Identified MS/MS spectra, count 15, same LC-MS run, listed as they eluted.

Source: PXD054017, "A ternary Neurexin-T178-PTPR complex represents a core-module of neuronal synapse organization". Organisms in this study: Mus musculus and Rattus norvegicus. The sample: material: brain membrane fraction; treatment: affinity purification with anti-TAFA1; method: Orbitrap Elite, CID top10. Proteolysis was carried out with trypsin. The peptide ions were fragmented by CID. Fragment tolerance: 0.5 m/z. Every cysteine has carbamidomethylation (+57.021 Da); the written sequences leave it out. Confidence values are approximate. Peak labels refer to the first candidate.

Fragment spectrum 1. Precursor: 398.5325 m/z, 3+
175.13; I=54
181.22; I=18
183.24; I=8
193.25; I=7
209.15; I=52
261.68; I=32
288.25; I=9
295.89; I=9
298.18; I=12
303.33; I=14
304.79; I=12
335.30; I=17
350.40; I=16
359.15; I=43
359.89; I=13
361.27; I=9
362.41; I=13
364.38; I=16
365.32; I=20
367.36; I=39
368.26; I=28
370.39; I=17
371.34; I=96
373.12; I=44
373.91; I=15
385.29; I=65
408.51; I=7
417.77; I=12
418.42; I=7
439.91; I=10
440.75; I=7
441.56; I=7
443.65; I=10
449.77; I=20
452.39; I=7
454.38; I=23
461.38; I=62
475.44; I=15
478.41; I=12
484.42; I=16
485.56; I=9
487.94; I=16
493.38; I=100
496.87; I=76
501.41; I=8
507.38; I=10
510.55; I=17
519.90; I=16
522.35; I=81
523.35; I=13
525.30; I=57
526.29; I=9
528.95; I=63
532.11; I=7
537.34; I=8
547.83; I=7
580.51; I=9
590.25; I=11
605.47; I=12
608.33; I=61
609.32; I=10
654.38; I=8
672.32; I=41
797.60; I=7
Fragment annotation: y1 +R (175.13); y2 +L (288.25); y3 +P (385.29); y3++ (193.25); y4 +H (522.35); y4++ (261.68); y5++ +M[Oxidation] (335.30); y7 +GA (797.60); y8++ +T (449.77); y9++ +S (493.38); y10++ +A (528.95); b2 +HA (209.15); b6 (525.30); b7 +M[Oxidation] (672.32); b10++ +HPL (510.55); y3-H2O (367.36); b7-H2O (654.38); b10-H2O++ (501.41); a2 (181.22); y4 M+1 (523.35); b6 M+1 (526.29)
Putative peptide: HASTGAM[Oxidation]HPLR 0.99
Backbone bonds with an ion: 9 of 10

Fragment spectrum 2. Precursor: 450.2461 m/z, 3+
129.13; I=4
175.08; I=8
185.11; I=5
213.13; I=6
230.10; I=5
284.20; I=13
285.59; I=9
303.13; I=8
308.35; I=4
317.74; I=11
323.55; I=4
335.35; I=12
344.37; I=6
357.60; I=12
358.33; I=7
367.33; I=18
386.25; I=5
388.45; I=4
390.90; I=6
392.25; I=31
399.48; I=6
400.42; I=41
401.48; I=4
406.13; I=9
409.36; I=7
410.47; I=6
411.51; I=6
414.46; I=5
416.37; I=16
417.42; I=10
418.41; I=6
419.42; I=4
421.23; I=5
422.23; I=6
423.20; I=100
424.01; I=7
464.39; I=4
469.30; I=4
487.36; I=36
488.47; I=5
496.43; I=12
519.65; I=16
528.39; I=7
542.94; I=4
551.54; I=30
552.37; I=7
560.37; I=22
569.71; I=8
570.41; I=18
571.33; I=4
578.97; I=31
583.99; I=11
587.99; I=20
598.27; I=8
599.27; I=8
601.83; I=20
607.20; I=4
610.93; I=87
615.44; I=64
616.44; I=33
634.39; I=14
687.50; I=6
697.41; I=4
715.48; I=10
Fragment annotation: y3 +LKR (416.37); y5 +M[Oxidation]A (634.39); y5++ (317.74); y6++ +V (367.33); y8++ +EE (496.43); y9++ +Q (560.37); y10++ +T (610.93); b6 (715.48); b10++ (587.99); b10+++ (392.25); y9-H2O++ (551.54); b6-H2O (697.41); b10-H2O++ (578.97); b4 or y4 (487.36)
Putative peptide: KTQEEVM[Oxidation]ALKR 0.99
Backbone bonds with an ion: 7 of 10

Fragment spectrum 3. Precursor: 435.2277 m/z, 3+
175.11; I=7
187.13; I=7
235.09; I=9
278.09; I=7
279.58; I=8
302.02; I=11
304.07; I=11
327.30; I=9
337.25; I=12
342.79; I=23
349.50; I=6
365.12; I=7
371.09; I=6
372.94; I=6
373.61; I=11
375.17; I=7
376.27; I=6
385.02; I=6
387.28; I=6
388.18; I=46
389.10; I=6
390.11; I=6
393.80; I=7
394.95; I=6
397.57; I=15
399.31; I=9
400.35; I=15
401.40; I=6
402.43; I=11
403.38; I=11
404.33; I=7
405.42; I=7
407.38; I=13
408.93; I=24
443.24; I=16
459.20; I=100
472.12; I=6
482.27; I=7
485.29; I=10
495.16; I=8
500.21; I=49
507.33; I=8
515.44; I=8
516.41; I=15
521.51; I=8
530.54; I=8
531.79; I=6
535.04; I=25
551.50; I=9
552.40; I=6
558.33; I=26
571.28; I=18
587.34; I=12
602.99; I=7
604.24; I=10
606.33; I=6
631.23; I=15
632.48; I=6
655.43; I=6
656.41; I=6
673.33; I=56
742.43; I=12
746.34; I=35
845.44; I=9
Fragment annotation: y3 +LQK (388.18); y4 +A (459.20); y5 +V (558.33); y6 +D (673.33); y6++ (337.25); y9++ +QGM (495.16); y11++ +SQ (602.99); b2 +VS (187.13); b4 +QQ (443.24); b5 +G (500.21); b6 +M (631.23); b7 +D (746.34); b7++ (373.61); b8 +V (845.44); b5-H2O (482.27); y3 M+1 (389.10)
Putative peptide: VSQQGMDVALQK 0.99
Backbone bonds with an ion: 9 of 11

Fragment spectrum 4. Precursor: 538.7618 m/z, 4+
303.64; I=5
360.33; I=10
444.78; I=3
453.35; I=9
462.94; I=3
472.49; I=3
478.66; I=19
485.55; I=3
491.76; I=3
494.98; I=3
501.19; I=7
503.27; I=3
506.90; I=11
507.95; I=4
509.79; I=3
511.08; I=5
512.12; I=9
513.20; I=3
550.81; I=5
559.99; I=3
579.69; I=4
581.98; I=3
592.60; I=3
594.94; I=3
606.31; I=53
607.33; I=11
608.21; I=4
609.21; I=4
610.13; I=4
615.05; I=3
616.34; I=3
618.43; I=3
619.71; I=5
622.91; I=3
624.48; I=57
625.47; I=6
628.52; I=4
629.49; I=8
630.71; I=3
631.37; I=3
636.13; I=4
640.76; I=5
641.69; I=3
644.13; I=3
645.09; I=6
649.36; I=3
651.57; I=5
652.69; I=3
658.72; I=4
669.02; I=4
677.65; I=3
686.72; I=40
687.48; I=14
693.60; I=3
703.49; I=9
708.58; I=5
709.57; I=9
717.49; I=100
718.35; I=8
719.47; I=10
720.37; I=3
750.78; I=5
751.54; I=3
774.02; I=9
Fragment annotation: y5 (606.31); y6 +I (719.47); y6++ (360.33); y7++ +W (453.35); b13++ (624.48); b14++ +W (717.49); b14+++ (478.66); b15++ +I (774.02); y5 M+1 (607.33); y6 M+1 (720.37)
Putative peptide: VAAHAAHSQSSAEWIACLDK 0.90
Backbone bonds with an ion: 3 of 19

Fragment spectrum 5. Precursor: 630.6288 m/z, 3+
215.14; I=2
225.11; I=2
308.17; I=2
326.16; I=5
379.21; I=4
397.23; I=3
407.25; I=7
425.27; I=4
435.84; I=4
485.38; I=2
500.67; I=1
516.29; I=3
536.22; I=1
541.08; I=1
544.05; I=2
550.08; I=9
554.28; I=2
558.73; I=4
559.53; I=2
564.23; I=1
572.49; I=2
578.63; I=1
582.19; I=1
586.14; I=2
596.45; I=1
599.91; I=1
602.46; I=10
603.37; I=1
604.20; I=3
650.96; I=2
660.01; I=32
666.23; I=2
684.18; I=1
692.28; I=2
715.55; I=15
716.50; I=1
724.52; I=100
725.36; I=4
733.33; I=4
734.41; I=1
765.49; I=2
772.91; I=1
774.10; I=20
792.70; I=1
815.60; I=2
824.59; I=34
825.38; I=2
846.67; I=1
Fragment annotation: y6 (733.33); y7++ +H (435.84); y8++ +V (485.38); y9++ +F (558.73); y10++ +S (602.46); y11++ +D (660.01); y12++ +E (724.52); y13++ +V (774.10); y13+++ (516.29); y14++ +T (824.59); y12-H2O++ (715.55); b3-H2O (326.16); b4-H2O (425.27); b5-H2O (554.28); y14+++ or y9-H2O++ (550.08); y6 M+1 (734.41)
Putative peptide: EITVEDSFVHPANEM[Oxidation]R 0.99
Backbone bonds with an ion: 9 of 15

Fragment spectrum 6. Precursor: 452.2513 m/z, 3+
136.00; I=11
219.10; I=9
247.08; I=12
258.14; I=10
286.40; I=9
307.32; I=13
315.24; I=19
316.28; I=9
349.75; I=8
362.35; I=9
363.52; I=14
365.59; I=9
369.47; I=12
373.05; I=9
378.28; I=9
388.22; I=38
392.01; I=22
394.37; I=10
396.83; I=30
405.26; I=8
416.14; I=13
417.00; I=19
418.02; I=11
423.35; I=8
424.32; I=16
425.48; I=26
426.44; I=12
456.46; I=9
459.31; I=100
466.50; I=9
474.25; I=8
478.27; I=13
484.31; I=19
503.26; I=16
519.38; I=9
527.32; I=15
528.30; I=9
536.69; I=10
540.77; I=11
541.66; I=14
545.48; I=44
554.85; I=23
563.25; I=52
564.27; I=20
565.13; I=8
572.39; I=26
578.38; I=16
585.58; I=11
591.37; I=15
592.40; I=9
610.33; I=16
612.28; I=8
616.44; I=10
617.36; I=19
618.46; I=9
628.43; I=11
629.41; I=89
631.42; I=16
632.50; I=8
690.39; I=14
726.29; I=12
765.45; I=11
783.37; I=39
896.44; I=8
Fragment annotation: y3 +IQK (388.22); y4 +A (459.31); y5 +I (572.39); y6 +G (629.41); y6++ (315.24); y7++ +Y (396.83); y8++ +G (425.48); y10++ +ST (519.38); y11++ +A (554.85); y12++ +F (628.43); b2 +VF (247.08); b4 +AS (405.26); b6 +TG (563.25); b7 +Y (726.29); b8 +G (783.37); b9 +I (896.44); b10++ +A (484.31); b11++ +I (540.77); y2-NH3 (258.14); y6-NH3 (612.28); a5 (478.27); Y immonium (136.00); b6 M+1 (564.27)
Putative peptide: VFASTGYGIAIQK 0.99
Backbone bonds with an ion: 11 of 12

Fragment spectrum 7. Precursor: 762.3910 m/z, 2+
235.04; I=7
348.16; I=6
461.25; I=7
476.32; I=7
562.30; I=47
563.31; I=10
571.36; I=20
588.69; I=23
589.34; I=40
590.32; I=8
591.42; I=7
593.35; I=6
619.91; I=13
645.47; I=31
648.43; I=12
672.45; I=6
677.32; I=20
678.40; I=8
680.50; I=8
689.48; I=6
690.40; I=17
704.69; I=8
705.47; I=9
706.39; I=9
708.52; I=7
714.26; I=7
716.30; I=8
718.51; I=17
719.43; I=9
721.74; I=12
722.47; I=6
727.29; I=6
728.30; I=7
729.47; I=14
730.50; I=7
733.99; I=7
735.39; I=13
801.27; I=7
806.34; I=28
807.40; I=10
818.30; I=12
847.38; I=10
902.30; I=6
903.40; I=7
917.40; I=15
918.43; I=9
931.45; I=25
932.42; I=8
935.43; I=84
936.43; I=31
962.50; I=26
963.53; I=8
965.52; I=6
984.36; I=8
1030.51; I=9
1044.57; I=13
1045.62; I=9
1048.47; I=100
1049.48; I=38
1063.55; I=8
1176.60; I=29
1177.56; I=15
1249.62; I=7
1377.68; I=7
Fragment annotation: y3 +WQK (461.25); y4 +T (562.30); y5 +D (677.32); y6 +E (806.34); y7 +E (935.43); y8 +I (1048.47); y9 +K (1176.60); y10++ +I (645.47); b2 +SF (235.04); b3 +I (348.16); b4 +K (476.32); b5 +I (589.34); b6 +E (718.51); b7 +E (847.38); b8 +D (962.50); b9 +T (1063.55); b10 +W (1249.62); b11 +Q (1377.68); b11++ (689.48); y7-H2O (917.40); y8-H2O (1030.51); b5-H2O (571.36); a6 (690.40); y4 M+1 (563.31); b5 M+1 (590.32); y5 M+1 (678.40); b6 M+1 (719.43); y6 M+1 (807.40); y7-H2O M+1 (918.43); y7 M+1 (936.43); b8 M+1 (963.53); y8 M+1 (1049.48); y9 M+1 (1177.56)
Putative peptide: SFIKIEEDTWQK 0.99
Backbone bonds with an ion: 10 of 11

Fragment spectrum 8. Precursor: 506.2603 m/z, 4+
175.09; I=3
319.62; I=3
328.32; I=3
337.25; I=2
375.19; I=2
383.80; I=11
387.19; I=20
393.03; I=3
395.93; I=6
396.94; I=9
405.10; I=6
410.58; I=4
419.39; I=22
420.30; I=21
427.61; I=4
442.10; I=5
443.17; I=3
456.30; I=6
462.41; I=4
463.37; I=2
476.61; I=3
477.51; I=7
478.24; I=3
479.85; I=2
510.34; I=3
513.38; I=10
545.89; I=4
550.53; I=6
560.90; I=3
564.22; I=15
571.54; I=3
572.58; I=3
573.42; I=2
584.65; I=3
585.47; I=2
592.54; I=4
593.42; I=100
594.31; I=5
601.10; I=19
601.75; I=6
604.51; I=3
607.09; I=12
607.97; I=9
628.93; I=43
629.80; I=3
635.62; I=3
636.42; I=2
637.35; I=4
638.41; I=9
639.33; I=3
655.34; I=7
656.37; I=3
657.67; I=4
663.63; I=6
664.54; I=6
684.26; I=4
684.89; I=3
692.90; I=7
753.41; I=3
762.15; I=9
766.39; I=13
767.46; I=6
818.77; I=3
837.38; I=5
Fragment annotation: y1 +R (175.09); y3 +PD (387.19); y9++ (513.38); y10++ +C (593.42); y11++ +A (628.93); b4 (510.34); b5 +Q (638.41); b6 +Q (766.39); b6++ (383.80); b7 +A (837.38); b13++ (762.15); b5 M+1 (639.33); b6 M+1 (767.46)
Putative peptide: LPLWQQACADPNKIPDR 0.99
Backbone bonds with an ion: 8 of 16

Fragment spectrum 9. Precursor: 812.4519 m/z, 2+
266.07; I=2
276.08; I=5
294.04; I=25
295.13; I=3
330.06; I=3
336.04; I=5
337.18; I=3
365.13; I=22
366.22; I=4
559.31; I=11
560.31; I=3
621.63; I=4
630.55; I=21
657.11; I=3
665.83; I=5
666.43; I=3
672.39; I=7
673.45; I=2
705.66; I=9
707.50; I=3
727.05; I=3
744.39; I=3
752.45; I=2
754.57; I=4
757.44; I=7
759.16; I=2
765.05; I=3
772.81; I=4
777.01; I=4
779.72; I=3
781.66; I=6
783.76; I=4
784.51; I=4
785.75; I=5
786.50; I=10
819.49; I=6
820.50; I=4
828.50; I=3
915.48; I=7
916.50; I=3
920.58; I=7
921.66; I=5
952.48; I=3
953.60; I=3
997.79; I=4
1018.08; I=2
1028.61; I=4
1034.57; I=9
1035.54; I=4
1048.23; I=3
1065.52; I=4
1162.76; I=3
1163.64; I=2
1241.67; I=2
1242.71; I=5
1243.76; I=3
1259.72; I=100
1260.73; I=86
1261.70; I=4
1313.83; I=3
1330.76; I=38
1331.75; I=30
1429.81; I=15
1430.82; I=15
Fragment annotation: y5 (559.31); y6 +L (672.39); y7 +F (819.49); y8 +T (920.58); y9 +N (1034.57); y10 +Q (1162.76); y11 +P (1259.72); y11++ (630.55); y12 +A (1330.76); y12++ (665.83); y13 +V (1429.81); b3 +GHV (294.04); b4 +A (365.13); b9 (952.48); b10 +L (1065.52); y11-H2O (1241.67); y11-NH3 (1242.71); b3-H2O (276.08); a3 (266.07); b4 M+1 (366.22); y5 M+1 (560.31); y6 M+1 (673.45); y7 M+1 (820.50); y8 M+1 (921.66); y9 M+1 (1035.54); y10 M+1 (1163.64); y11-NH3 M+1 (1243.76); y11 M+1 (1260.73); y12 M+1 (1331.75); y13 M+1 (1430.82)
Putative peptide: GHVAPQNTFLGTIIR 0.99
Backbone bonds with an ion: 9 of 14

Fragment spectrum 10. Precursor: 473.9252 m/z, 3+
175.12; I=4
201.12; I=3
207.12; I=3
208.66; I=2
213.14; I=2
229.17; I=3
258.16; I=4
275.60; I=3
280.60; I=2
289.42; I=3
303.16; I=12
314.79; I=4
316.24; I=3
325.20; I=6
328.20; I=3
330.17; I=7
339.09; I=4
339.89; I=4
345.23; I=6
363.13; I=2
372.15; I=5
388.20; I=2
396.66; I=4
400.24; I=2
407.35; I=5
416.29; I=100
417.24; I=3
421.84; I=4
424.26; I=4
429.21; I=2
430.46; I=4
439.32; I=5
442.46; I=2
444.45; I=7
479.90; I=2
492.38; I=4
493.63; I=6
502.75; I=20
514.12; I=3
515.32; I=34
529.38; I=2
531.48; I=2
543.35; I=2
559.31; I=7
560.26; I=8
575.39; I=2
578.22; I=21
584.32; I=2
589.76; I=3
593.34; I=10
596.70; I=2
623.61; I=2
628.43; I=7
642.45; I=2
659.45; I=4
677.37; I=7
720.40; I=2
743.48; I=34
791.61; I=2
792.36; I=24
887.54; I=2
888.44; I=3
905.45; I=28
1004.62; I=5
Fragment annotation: y1 +R (175.12); y2 +Q (303.16); y3 +I (416.29); y4 +V (515.32); y5 +L (628.43); y6 +D (743.48); y7++ +V (421.84); y9++ +NT (529.38); y10++ +Q (593.34); b3 +SFQ (363.13); b5 +NT (578.22); b6 +V (677.37); b7 +D (792.36); b7++ (396.66); b8 +L (905.45); b9 +V (1004.62); b9++ (502.75); b10++ +I (559.31); b5-H2O (560.26); a2 (207.12); y3 M+1 (417.24)
Putative peptide: SFQNTVDLVIQR 0.99
Backbone bonds with an ion: 9 of 11

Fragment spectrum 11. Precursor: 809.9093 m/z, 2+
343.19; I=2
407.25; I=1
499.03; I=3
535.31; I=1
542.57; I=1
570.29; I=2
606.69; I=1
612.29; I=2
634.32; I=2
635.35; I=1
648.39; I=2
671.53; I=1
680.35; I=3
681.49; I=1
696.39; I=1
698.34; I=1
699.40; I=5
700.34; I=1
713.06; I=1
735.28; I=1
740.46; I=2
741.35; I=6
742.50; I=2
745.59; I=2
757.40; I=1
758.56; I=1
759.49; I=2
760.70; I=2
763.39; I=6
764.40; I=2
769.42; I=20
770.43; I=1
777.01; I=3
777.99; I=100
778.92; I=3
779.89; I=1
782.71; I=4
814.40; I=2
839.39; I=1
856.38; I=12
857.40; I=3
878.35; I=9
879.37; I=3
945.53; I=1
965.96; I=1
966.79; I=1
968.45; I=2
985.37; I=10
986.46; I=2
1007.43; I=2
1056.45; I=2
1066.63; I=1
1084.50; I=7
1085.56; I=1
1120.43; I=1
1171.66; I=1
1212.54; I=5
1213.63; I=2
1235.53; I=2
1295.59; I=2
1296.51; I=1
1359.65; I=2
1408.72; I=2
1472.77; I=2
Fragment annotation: y5 (634.32); y6 +E (763.39); y7 +D (878.35); y8 +E (1007.43); b6 (741.35); b7 +D (856.38); b8 +E (985.37); b9 +V (1084.50); b10 +Q (1212.54); b11++ +M[Oxidation] (680.35); a9 (1056.45); b6 M+1 (742.50); y6 M+1 (764.40); b7 M+1 (857.40); y7 M+1 (879.37); b8 M+1 (986.46); b9 M+1 (1085.56); b10 M+1 (1213.63)
Putative peptide: NIRDLEDEVQM[Oxidation]LK 0.99
Backbone bonds with an ion: 7 of 12

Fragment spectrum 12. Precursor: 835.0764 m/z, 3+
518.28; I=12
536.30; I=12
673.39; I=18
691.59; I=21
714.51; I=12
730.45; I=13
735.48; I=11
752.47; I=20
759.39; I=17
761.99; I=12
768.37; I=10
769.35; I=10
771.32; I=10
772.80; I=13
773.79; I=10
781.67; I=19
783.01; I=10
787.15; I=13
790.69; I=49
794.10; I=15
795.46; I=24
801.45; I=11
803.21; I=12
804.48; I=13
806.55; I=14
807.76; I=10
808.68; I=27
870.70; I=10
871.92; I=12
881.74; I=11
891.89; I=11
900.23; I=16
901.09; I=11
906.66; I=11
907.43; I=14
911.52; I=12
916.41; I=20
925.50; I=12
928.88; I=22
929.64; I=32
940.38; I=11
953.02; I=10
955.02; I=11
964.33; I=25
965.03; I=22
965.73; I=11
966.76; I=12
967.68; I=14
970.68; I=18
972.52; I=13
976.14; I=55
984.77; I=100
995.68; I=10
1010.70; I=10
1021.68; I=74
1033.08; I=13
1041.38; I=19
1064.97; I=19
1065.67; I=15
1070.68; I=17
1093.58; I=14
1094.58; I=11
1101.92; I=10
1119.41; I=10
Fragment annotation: y6 (673.39); y10 (1070.68); y13++ +PTL (691.59); y15++ +PT (790.69); y18++ +PYQ (984.77); y19++ +I (1041.38); b5 (536.30); b9 (1021.68); b5-H2O (518.28)
Putative peptide: TM[Oxidation]SSIPYQPTPTLGLNLGNDPDR 0.90
Backbone bonds with an ion: 7 of 22

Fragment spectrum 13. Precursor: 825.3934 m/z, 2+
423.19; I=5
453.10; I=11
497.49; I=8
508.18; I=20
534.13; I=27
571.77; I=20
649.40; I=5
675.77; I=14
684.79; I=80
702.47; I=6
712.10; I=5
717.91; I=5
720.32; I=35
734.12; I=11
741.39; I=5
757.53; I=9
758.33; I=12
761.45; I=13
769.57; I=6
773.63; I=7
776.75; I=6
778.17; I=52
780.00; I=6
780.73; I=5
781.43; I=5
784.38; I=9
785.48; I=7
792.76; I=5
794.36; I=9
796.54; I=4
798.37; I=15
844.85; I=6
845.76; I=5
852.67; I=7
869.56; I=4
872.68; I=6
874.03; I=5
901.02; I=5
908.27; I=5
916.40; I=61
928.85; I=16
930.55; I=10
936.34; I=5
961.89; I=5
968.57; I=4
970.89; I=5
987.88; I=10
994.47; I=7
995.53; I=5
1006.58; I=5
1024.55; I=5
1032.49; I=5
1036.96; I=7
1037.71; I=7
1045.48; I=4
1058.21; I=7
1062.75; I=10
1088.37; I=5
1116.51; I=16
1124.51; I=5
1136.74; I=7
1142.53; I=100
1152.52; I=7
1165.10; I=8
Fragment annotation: y4 (534.13); y5 +W (720.32); y7 +PV (916.40); y8 +E (1045.48); y9 +P (1142.53); y9++ (571.77); y11++ +PE (684.79); b5 (508.18); b9 (930.55); b10 +W (1116.51); y9-H2O (1124.51); y11-H2O++ (675.77)
Putative peptide: [Gln->pyro-Glu]-QGLPEPEPVWTEER 0.99
Backbone bonds with an ion: 6 of 13

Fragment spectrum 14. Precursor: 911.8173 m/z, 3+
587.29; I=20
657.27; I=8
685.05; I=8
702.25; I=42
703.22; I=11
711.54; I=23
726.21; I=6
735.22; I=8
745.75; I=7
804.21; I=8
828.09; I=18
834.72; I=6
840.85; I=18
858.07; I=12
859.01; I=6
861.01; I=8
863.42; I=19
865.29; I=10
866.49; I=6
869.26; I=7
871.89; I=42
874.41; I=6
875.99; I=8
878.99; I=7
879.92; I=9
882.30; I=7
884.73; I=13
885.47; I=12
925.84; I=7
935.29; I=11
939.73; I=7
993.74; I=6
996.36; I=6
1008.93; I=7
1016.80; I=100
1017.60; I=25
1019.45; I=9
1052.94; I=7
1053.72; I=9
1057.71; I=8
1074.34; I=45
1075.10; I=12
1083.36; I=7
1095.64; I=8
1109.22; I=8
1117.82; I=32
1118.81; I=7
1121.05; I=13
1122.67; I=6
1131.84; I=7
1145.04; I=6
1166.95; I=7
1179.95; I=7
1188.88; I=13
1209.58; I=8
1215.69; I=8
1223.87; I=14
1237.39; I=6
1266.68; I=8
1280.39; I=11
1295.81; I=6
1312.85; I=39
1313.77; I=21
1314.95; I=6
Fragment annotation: y8 (1019.45); y10 +PV (1215.69); y11 +P (1312.85); y12++ +R (735.22); y14++ +SV (828.09); y15++ +L (884.73); y16++ +T (935.29); y17++ +Y (1016.80); y18++ +D (1074.34); y19++ +D (1131.84); y20++ +N (1188.88); y21++ +R (1266.68); b5 (587.29); b6 +D (702.25); b7 +Y (865.29); b12++ (711.54); b15++ +PPV (858.07); b19++ (1117.82); b21++ +VI (1223.87); b22++ +L (1280.39); b6 M+1 (703.22); y11 M+1 (1313.77)
Putative peptide: SNRNDDYTLSVRPPVYLNEVILR 0.99
Backbone bonds with an ion: 15 of 22

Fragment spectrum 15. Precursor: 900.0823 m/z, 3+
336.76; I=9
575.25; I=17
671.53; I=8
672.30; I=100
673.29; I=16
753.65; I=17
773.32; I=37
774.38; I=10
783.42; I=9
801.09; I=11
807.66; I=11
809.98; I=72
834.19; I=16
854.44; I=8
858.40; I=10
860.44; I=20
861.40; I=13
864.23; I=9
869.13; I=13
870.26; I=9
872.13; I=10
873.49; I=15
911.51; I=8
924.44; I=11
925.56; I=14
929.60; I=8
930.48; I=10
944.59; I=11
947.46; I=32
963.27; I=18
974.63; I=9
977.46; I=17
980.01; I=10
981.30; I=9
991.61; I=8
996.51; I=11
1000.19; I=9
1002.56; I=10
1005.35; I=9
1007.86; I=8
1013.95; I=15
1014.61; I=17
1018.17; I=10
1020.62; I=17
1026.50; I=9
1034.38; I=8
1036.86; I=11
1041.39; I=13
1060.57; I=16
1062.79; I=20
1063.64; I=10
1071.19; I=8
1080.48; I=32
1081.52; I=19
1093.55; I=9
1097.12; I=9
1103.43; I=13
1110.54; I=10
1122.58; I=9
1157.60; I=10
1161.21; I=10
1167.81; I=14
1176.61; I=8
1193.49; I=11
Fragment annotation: y5 (575.25); y6 +P (672.30); y6++ (336.76); y7 +T (773.32); y9 +GF (977.46); y15++ (809.98); y18++ +IGV (944.59); b8 (924.44); b9 +G (981.30); b10 +V (1080.48); b11 +L (1193.49); b19++ (1013.95); y14++ or b14++ (753.65); y22++ or b11-NH3 (1176.61); y6 M+1 (673.29); y7 M+1 (774.38); b10 M+1 (1081.52)
Putative peptide: SMQFDDSIGVLQANSQGFTPPGMDR 0.90
Backbone bonds with an ion: 9 of 24